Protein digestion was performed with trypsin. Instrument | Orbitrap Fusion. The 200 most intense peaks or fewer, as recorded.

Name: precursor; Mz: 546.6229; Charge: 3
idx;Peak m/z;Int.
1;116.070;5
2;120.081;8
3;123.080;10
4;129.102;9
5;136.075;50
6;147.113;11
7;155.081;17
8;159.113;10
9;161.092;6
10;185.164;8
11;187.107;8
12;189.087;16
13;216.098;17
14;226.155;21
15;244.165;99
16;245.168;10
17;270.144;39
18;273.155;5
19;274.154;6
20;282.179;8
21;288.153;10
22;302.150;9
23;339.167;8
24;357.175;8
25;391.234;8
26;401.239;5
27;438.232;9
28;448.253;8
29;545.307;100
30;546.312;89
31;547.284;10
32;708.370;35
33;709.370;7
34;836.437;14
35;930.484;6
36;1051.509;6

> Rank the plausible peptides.
TSVISVSQQYPGFPK, probability 0.99

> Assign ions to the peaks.
y2 = 244.17, immonium Y = 136.08, b3-H2O = 270.14, y6 = 708.37, y2-H2O = 226.16, int(SQ) = 216.10, int(PG) = 155.08, b2 = 189.09, y7 = 836.44, y1 = 147.11, y2 M+1 = 245.17, b3 = 288.15, int(SV-CO) = 159.11, int(PGF) = 302.15, y1-H2O = 129.10, y4 = 448.25, y3 = 391.23, immonium F = 120.08, int(SV) = 187.11, y6 M+1 = 709.37, a2 = 161.09, b9 = 930.48, y9 = 1051.51, b4 = 401.24, y5++ = 273.16